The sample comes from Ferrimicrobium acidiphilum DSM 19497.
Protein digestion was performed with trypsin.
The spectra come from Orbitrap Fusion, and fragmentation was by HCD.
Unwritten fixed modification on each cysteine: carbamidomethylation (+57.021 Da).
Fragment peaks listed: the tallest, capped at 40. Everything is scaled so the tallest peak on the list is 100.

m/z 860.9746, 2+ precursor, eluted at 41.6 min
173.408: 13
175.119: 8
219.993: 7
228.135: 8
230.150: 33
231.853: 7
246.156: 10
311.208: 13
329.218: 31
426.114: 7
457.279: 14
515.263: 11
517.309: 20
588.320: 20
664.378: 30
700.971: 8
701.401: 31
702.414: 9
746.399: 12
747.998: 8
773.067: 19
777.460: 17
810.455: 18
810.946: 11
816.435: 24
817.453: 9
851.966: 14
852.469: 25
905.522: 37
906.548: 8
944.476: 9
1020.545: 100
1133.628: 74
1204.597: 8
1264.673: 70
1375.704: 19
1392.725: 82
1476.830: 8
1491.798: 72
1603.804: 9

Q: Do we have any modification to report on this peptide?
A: No.

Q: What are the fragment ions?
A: {"y1 +R": 175.12, "y2 +A": 246.16, "y5 +SAI": 517.31, "y6 +F": 664.38, "y7 +L": 777.46, "y8 +Q": 905.52, "y9 +D": 1020.55, "y10 +I": 1133.63, "y11 +M": 1264.67, "y12 +Q": 1392.73, "y13 +V": 1491.80, "y13 2+": 746.40, "y14 2+ +K": 810.46, "b2 +TK": 230.15, "b3 +V": 329.22, "b4 +Q": 457.28, "b5 +M": 588.32, "b6 +I": 701.40, "b7 +D": 816.44, "b8 +Q": 944.48, "y12-NH3": 1375.70, "b3-H2O": 311.21, "precursor-H2O 2+": 851.97, "precursor-NH3 2+": 852.47, "int. VQ": 228.14}

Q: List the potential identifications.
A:
#1 TKVQMIDQLFSAIAR (almost certain, 99%)

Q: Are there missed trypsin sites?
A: 1 missed, following K2.

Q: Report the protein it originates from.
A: Uncharacterized protein (FEAC_07730, A0A0D8FWN4), residues 63 to 77.